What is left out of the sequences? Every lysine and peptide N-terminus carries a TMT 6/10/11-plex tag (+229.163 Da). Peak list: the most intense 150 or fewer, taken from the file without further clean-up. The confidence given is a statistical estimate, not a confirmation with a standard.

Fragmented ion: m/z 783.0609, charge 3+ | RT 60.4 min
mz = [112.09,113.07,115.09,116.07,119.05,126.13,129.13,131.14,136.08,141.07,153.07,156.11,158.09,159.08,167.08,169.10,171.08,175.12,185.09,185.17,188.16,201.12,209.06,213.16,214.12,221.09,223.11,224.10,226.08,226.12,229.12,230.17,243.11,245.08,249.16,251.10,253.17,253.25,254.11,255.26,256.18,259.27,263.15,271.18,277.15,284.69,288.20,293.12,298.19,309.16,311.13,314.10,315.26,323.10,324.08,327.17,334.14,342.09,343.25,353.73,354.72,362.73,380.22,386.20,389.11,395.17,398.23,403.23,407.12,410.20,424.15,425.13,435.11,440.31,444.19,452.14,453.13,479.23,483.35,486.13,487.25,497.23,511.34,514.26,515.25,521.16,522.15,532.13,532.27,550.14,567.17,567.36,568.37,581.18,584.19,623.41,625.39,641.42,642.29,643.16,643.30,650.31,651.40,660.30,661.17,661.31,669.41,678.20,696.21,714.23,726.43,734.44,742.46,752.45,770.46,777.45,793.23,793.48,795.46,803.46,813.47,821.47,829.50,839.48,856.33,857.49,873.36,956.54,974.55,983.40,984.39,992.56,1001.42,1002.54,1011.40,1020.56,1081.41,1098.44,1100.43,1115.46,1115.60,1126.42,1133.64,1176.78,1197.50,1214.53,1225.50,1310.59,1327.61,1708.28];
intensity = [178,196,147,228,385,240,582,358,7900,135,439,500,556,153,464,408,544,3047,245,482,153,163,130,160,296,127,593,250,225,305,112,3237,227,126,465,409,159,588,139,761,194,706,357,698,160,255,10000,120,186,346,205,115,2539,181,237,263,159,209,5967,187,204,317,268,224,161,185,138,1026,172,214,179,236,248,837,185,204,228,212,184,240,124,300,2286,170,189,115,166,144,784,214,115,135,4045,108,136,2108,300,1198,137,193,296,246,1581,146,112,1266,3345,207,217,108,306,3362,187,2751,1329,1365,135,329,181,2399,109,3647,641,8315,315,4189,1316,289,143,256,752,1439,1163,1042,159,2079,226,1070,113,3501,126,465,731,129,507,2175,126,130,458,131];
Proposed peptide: IPAGTTSYLVNQD(-h2o)DEEDLR 0.30 / LPAGTTSYLVNQD(-h2o)DEEDLR 0.30 / IPAGTTSYLVNQDD(-h2o)EEDLR 0.25
Peaks accounted for, taking the likeliest candidate:
* 175.12 = y1
* 288.20 = y2
* 403.23 = y3
* 532.27 = y4
* 661.31 = y5
* 873.36 = y7
* 1001.42 = y8
* 1115.46 = y9
* 1214.53 = y10
* 1327.61 = y11
* 343.25 = b1
* 440.31 = b2
* 511.34 = b3
* 568.37 = b4
* 669.41 = b5
* 770.46 = b6
* 857.49 = b7
* 1020.56 = b8
* 1133.64 = b9
* 158.09 = y1-NH3
* 271.18 = y2-NH3
* 386.20 = y3-NH3
* 514.26 = y4-H2O
* 515.25 = y4-NH3
* 643.30 = y5-H2O
* 856.33 = y7-NH3
* 983.40 = y8-H2O
* 984.39 = y8-NH3
* 1098.44 = y9-NH3
* 1197.50 = y10-NH3
* 1310.59 = y11-NH3
* 651.40 = b5-H2O
* 752.45 = b6-H2O
* 839.48 = b7-H2O
* 1002.54 = b8-H2O
* 315.26 = a1
* 483.35 = a3
* 641.42 = a5
* 742.46 = a6
* 829.50 = a7
* 992.56 = a8
* 141.07 = internal GT-H2O
* 159.08 = internal GT
* 169.10 = internal PA
* 185.17 = internal LV-CO
* 201.12 = internal DL-CO
* 213.16 = internal LV
* 214.12 = internal VN
* 223.11 = internal SY-CO
* 226.08 = internal QD(-h2o)
* 226.12 = internal PAG
* 229.12 = internal DL
* 243.11 = internal NQ
* 245.08 = internal DE
* 249.16 = internal YL-CO
* 251.10 = internal SY
* 277.15 = internal YL
* 324.08 = internal D(-h2o)DE-H2O
* 327.17 = internal PAGT
* 342.09 = internal D(-h2o)DE
* 112.09 = imm. R-NH3
* 136.08 = imm. Y
* 230.17 = cleaved tag
* 126.13 = tag reporter
* 129.13 = tag reporter
* 131.14 = tag reporter

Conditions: Source organism: Lathyrus oleraceus subsp. oleraceus. Digested with trypsin. Instrument for these spectra: Q Exactive.